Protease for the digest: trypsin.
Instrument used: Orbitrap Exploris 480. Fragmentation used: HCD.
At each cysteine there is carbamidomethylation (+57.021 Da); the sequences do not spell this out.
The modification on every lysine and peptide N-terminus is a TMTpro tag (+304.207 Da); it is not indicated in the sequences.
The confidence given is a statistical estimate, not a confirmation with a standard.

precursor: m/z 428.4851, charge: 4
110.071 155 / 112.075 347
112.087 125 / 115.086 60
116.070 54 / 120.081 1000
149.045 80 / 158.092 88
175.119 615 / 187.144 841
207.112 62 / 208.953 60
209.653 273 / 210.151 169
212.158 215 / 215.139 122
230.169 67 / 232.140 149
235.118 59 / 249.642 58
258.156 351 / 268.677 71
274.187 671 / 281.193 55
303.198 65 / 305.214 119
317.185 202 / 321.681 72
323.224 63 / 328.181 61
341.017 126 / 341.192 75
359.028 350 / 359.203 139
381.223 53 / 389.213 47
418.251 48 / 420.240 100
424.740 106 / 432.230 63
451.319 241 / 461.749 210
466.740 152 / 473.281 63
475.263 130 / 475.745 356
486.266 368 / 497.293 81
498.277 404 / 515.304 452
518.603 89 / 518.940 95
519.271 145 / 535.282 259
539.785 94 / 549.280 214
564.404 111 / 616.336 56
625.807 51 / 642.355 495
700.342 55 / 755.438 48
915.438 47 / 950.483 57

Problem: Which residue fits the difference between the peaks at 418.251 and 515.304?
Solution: Taking the difference yields 97.053, in agreement with proline (P), residue mass 97.053.

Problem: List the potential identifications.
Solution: RGN(+0.98)ETSFVPSRR [near certain]

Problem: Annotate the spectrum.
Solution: 120.08 immonium F, 175.12 y1, 515.30 y4, 498.28 y4-NH3, 475.75 b6++, 258.16 y4++, 549.28 b7++, 317.19 b3++, 466.74 b6-H2O++, 475.26 y8++, 112.09 immonium R-NH3, 305.21 cleaved tag, 424.74 y7++, 539.79 y9++, 158.09 y1-NH3, 497.29 y4-H2O, 341.19 int. PSR, 432.23 b5++, 249.64 y4-NH3++, 950.48 b6, 616.34 b3-NH3, 381.22 y6++, 625.81 y11++, 418.25 y3

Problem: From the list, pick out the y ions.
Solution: y1, y3, y4, y6, y7, y8, y9 and y11.

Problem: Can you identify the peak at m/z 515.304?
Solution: m/z: 515.304 | Ion: y4 | Description: the last 4 residues (PSRR), charge 1+

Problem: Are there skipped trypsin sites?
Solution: Cleavage was missed after R1 and R11, for a total of 2.